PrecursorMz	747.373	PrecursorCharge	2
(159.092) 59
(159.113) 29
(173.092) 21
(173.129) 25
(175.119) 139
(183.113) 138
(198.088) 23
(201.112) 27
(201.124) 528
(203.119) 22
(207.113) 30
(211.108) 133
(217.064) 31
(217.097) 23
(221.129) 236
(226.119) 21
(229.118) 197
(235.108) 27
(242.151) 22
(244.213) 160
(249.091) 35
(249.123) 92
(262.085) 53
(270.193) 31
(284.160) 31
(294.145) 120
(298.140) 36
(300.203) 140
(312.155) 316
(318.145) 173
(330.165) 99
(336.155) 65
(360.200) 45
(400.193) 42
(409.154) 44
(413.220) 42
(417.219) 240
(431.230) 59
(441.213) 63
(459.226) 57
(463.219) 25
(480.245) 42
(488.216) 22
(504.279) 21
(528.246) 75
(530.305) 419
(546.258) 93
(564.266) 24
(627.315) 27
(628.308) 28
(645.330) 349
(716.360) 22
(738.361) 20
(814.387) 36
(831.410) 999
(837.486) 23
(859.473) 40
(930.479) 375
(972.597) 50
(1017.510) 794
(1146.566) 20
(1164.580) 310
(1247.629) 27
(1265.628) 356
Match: EVTFSVWDLGGQR [99%]
PTMs: none
Chemical formula: C67H100N18O21
Monoisotopic mass: 1492.7310 Da
Backbone bonds with an ion: 10 of 12
From protein: Cell cycle-associated GTPase, putative (EHI_027640, C4M1V0)
Position in protein: 53-65
Species: Entamoeba histolytica
Precursor neutral mass: 1492.731 Da
Annotation: immonium W (159.092), y1 (175.119), a2 (201.124), internal FS-CO (207.113), b2-H2O (211.108), internal FS-H2O (217.097), internal TF-CO (221.129), b2 (229.118), internal FS (235.108), internal TF (249.123), b3-H2O (312.155), internal TFS-H2O (318.145), b3 (330.165), internal TFS (336.155), y3 (360.200), y4-NH3 (400.193), y4 (417.219), b4-H2O (459.226), internal SVWD (488.216), y5 (530.305), b5-H2O (546.258), b5 (564.266), y6-H2O (627.315), y6-NH3 (628.308), y6 (645.330), parent-H2O++ (738.361), y7-NH3 (814.387), y7 (831.410), y8 (930.479), y9 (1017.510), y10-H2O (1146.566), y10 (1164.580), y11 (1265.628)

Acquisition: The sample was sourced from Entamoeba histolytica HM-1:IMSS. Experimental condition: strain: HM-1:IMSS; material: trophozoites; genotype: HA-EhRacM overexpression; treatment: DSP crosslinking; medium: BIS medium; extract: anti-HA co-immunoprecipitation eluate. Digestion enzyme: trypsin. Spectra were acquired on Orbitrap Fusion Lumos.